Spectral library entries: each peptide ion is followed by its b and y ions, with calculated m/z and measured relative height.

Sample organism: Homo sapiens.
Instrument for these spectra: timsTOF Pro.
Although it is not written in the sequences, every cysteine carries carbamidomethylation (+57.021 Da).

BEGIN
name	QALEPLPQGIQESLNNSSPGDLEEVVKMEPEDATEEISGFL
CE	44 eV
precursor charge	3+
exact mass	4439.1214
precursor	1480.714
423.22|384 y4
442.23|999 b4
652.37|360 b6
665.35|319 y6
934.50|142 b9
1047.58|272 b10
1081.50|408 y10
1307.60|426 y12
1568.73|597 y29(2+)
END

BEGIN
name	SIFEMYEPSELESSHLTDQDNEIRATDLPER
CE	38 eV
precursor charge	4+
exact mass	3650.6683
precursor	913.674
348.19|752 b3
477.23|700 b4
514.30|999 y4
608.27|93 b5
801.41|700 y7
900.38|659 b7
940.42|649 b16(2+)
1099.03|803 y19(2+)
1220.09|834 y21(2+)
END

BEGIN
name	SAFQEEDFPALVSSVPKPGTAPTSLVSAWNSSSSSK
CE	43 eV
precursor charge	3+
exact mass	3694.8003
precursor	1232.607
495.24|492 y5
692.29|273 b6
807.32|398 b7
882.40|593 y8
953.43|593 y9
954.38|382 b8
1045.03|632 y21(2+)
1122.47|336 b10
1181.60|999 y24(2+)
1231.13|546 y25(2+)
1372.19|343 b27(2+)
1445.25|140 y29(2+)
END

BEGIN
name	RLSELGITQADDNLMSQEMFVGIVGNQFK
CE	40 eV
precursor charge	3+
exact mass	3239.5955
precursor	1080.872
536.28|363 y4
593.30|496 y5
599.35|734 b5
692.37|328 y6
763.89|776 b14(2+)
769.46|559 b7
805.46|503 y7
829.41|251 b15(2+)
862.48|999 y8
872.93|475 b16(2+)
961.55|356 y9
1001.48|622 b18(2+)
1108.61|384 y10
1190.07|831 b21(2+)
1236.58|496 y22(2+)
1324.66|517 b24(2+)
1368.70|63 y12
END

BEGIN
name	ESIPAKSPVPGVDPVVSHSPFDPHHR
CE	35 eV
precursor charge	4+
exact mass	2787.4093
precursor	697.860
312.18|514 y2
496.74|502 y8(2+)
498.26|52 b5
546.29|508 y4
565.27|681 y9(2+)
713.38|531 b7
756.38|491 y13(2+)
813.89|306 y14(2+)
905.44|479 y7
909.50|999 b9
940.46|52 y17(2+)
1216.56|329 y10
1286.67|497 y24(2+)
1315.63|323 y11
END

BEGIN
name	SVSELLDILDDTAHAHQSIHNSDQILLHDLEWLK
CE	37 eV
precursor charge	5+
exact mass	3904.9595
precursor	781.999
260.20|311 y2
446.28|434 y3
470.75|999 y7(2+)
516.27|405 b5
629.35|261 b6
688.40|246 y5
704.40|659 y11(2+)
744.38|376 b7
803.43|688 y6
805.43|630 y13(2+)
930.98|695 y15(2+)
940.49|507 y7
987.53|709 y16(2+)
1053.57|138 y8
1192.58|253 b22(2+)
END

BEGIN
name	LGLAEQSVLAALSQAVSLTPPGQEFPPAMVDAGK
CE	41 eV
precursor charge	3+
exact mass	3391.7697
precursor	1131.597
390.20|379 y4
612.34|350 b6
620.31|443 y6
699.37|423 b7
770.88|999 y15(2+)
788.40|217 y8
798.44|231 b8
821.40|113 y16(2+)
885.45|344 y9
911.52|246 b9
921.46|49 y18(2+)
1032.52|202 y10
1053.59|231 b11
1161.56|143 y11
1170.60|266 y23(2+)
1206.12|44 y24(2+)
1253.71|133 b13
1455.26|153 y29(2+)
1540.75|310 y15
END

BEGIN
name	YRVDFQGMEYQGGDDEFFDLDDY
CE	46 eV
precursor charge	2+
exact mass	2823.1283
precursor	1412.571
297.11|813 y2
534.27|853 b4
640.25|999 y5
1126.50|906 b9
1289.56|733 b10
1407.52|919 y12
END